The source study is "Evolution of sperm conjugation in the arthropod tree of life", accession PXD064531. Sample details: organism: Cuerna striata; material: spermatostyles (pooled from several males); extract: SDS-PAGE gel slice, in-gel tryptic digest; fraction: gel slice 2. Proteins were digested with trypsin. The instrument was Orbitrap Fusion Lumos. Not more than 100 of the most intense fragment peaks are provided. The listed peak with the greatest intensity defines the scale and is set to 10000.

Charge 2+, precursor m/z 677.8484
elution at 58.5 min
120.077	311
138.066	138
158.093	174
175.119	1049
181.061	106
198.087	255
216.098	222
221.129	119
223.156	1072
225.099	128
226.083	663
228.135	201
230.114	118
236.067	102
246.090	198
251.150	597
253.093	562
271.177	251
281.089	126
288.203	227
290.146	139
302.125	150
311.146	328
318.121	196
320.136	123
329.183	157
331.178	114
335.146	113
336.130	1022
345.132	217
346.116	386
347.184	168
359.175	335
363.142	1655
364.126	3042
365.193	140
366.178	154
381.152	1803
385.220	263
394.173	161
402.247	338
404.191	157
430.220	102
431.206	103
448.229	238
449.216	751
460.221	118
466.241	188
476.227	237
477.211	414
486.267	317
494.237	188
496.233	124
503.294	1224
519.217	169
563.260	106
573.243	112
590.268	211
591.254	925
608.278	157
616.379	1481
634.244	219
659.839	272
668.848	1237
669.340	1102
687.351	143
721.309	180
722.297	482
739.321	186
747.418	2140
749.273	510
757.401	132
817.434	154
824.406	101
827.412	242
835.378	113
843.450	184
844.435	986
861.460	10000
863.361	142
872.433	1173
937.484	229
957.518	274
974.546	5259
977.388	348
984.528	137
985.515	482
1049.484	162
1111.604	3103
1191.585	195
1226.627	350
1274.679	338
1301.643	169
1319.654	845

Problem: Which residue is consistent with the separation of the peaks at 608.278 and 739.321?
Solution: The residue mass of methionine (M) is 131.040, which matches the gap of 131.043.

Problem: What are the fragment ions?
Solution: 175.119 -> y1 +R; 288.203 -> y2 +L; 402.247 -> y3 +N; 503.294 -> y4 +T; 616.379 -> y5 +I; 747.418 -> y6 +M; 861.460 -> y7 +N; 974.546 -> y8 +I; 1111.604 -> y9 +H; 1226.627 -> y10 +D; 381.152 -> b3 +QDH; 494.237 -> b4 +I; 608.278 -> b5 +N; 739.321 -> b6 +M; 158.093 -> y1-NH3; 271.177 -> y2-NH3; 385.220 -> y3-NH3; 486.267 -> y4-NH3; 843.450 -> y7-H2O; 844.435 -> y7-NH3; 957.518 -> y8-NH3; 226.083 -> b2-H2O; 363.142 -> b3-H2O; 364.126 -> b3-NH3; 476.227 -> b4-H2O; 477.211 -> b4-NH3; 590.268 -> b5-H2O; 591.254 -> b5-NH3; 721.309 -> b6-H2O; 722.297 -> b6-NH3; 835.378 -> b7-NH3; 1049.484 -> b9-H2O; 216.098 -> a2; 466.241 -> a4; 668.848 -> precursor-H2O++; 669.340 -> precursor-NH3++; 223.156 -> internal HI-CO; 225.099 -> internal DH-CO; 228.135 -> internal IN; 246.090 -> internal NM; 251.150 -> internal HI; 253.093 -> internal DH; 329.183 -> internal ITN; 359.175 -> internal INM; 365.193 -> internal HIN; 366.178 -> internal DHI; 460.221 -> internal NMIT; 496.233 -> internal HINM

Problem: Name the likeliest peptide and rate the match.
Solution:
* QDHINMITNLR (99%)

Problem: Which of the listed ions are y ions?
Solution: y1, y2, y3, y4, y5, y6, y7, y8, y9 and y10.

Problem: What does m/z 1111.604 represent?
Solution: m/z 1111.604 represents y9, namely the last 9 residues (HINMITNLR), charge 1+.

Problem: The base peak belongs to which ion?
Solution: For m/z 861.460, the assignment is y7: the last 7 residues (NMITNLR), charge 1+.